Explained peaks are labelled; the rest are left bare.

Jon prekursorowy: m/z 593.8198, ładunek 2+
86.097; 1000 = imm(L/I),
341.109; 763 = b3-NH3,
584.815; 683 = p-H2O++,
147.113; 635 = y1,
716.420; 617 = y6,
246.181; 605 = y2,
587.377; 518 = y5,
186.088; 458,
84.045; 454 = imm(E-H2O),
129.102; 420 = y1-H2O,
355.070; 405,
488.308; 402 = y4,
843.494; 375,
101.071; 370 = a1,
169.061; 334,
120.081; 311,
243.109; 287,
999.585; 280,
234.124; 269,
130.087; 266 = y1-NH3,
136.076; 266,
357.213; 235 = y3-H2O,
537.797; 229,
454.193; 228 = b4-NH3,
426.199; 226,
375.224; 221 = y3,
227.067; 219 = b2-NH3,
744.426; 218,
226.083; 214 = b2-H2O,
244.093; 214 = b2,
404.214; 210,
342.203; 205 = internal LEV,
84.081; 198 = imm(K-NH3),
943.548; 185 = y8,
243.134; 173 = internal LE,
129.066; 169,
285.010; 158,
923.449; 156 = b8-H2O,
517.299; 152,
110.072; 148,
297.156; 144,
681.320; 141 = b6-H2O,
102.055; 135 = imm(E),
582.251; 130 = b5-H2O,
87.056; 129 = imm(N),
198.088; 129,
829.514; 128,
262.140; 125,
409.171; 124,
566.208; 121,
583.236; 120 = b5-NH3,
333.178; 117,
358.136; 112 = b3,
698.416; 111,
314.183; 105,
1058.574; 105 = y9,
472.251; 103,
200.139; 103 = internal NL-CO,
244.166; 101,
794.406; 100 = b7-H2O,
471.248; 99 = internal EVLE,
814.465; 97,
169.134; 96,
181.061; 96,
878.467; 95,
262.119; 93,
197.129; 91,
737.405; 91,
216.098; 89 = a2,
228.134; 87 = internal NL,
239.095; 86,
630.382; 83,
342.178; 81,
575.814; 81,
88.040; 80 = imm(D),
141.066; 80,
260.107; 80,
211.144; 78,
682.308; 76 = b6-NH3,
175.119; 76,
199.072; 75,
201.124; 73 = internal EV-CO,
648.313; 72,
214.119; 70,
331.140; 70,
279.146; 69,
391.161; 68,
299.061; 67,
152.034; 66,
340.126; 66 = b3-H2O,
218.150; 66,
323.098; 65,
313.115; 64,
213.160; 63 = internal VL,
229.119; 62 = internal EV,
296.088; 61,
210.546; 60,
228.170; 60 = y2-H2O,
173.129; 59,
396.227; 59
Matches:
1) QDNLEVLEVK, 0.99
Mods: none
Elemental formula: C51H87N13O19
Precursor error: +0.8 ppm
Explained intensity: 57%
Bonds covered: 9 of 9
Protein match: Cell division topological specificity factor (minE, Q0KFI5)
Position in protein: 69-78
Stretches of unproven order: none

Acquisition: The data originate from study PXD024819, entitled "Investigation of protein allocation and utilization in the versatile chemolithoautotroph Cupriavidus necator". The sample comes from Cupriavidus necator H16. Experimental condition: strain: H16 (DSM 428); genome: GCA_000009285.2; material: whole cells; setting: chemostat steady state; medium: minimal medium, ammonium limitation (fructose carbon source); dilution rate: 0.25 per hour. Protease used: trypsin. Recorded with HCD fragmentation (instrument: Q Exactive HF).